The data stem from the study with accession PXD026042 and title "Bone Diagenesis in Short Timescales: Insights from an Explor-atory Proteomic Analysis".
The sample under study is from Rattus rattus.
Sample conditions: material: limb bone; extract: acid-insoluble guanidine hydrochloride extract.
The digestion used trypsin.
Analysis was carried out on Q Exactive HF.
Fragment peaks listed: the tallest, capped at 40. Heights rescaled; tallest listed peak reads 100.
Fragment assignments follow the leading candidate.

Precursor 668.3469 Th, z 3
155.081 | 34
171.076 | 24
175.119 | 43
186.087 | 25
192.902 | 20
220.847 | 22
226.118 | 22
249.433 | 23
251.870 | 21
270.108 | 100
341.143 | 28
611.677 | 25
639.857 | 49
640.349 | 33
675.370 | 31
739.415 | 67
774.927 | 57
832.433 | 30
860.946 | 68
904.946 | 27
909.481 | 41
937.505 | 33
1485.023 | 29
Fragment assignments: 155.081 is int. PG; 175.119 is y1; 186.087 is b2; 226.118 is int. QP; 270.108 is int. PGD; 341.143 is int. PGDA; 639.857 is y12++; 675.370 is y13++; 739.415 is y15++; 774.927 is y16++; 832.433 is y17++; 860.946 is y18++; 909.481 is y19++; 937.505 is y8-NH3
Peptide call: GQPGDAGAAGPVAPLC[Carbamidomethyl]PGRVR
Estimated probability: 0.90
Lower-ranked matches: none found
Modifications: carbamidomethylation on C16
Chemical formula: C84H139N29O26S
Theoretical neutral mass: 2002.0167 Da
Error: +1.1 ppm
Bond coverage: 8 of 20
From protein: Alpha-2-HS-glycoprotein (Ahsg, P24090)
Precursor neutral mass: 2002.019 Da